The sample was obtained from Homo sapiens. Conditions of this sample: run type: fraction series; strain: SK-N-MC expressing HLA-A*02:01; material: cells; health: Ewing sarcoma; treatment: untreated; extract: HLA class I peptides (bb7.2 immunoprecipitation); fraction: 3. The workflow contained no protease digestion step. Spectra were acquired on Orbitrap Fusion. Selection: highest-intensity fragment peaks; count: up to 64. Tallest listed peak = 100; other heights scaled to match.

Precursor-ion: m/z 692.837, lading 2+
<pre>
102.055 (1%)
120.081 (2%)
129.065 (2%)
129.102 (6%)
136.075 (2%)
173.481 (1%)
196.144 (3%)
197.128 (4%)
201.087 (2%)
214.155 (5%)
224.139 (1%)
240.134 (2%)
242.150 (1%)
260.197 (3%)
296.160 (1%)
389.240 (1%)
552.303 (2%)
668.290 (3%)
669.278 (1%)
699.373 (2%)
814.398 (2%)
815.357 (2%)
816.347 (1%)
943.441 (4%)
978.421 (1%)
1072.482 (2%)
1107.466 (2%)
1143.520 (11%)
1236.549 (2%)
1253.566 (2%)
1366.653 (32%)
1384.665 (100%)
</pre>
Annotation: {"Imm-E": 102.055, "Imm-F": 120.081, "Imm-Y": 136.075, "a2": 214.155, "b2-H2O": 224.139, "b2": 242.150, "y2": 260.197, "b3-NH3": 296.160, "y3": 389.240, "y4": 552.303, "b6-H2O": 668.290, "b6-NH3": 669.278, "y5": 699.373, "y6": 814.398, "b7-H2O": 815.357, "b7-NH3": 816.347, "y7": 943.441, "b8-H2O": 978.421, "y8": 1072.482, "b9-H2O": 1107.466, "y9": 1143.520, "b10-NH3": 1236.549, "b10": 1253.566, "parent": 1384.665}
Peptide: QIAEEDFYEKL, probability 99%
Modifications: none | Share of listed intensity explained: 75% | Bonds covered: 9 of 10 | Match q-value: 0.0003 | Protein match: DNA replication licensing factor MCM7 (MCM7, P33993) | Protein's organism: Homo sapiens | Measured neutral mass: 1383.659 Da